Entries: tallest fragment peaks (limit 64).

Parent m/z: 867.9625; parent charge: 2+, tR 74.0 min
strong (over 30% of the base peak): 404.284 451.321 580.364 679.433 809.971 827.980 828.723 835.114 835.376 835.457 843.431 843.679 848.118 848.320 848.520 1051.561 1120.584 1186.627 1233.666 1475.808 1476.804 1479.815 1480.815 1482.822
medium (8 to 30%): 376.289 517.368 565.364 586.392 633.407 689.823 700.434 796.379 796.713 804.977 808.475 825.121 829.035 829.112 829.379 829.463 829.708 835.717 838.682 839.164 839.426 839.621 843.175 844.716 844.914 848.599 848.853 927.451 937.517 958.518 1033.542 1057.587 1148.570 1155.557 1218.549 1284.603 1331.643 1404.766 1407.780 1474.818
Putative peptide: [TMTpro]-VLS[Phospho]NEEVEK[TMTpro]
Posterior probability: 99%
Modified residues: a TMTpro tag on the N-terminus, phosphorylation on S3 and a TMTpro tag on K9
Molecular formula: C60[13C]14H126N13[15N]4O27P
Monoisotopic mass: 1733.9098 Da
Precursor error: +0.4 ppm
Bond coverage: 8 of 8
Taxon: Plasmodium falciparum
Neutral mass: 1733.910 Da
Order taken from the database: none
Fragment matches: 376.289 [a1]; 404.284 [b1]; 451.321 [y1]; 517.368 [b2]; 580.364 [y2]; 586.392 [b3-H3PO4]; 679.433 [y3]; 700.434 [b4-H3PO4]; 808.475 [y4]; 927.451 [b5]; 937.517 [y5]; 958.518 [b6-H3PO4]; 1033.542 [y6-H2O]; 1051.561 [y6]; 1057.587 [b7-H3PO4]; 1120.584 [y7-H3PO4]; 1155.557 [b7]; 1186.627 [b8-H3PO4]; 1218.549 [y7]; 1233.666 [y8-H3PO4]; 1284.603 [b8]; 1331.643 [y8]

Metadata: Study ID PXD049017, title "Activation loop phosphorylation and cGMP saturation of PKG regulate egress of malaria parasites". Species of origin: Plasmodium falciparum 3D7. Recorded for this sample: strain: 3D7; material: schizonts; treatment: compound 2 for 2 h then washout for 15 min; extract: phosphopeptides (SMOAC TiO2 and Fe-NTA), high pH reversed-phase fraction; tmt mix: PKG-GFP control, pkg T695A and pkg T695E lines (rapamycin treated), 3 biological x 2 technical replicates; fraction: 4. Proteolytic enzyme: trypsin. Run on Orbitrap Eclipse, fragmented with CID.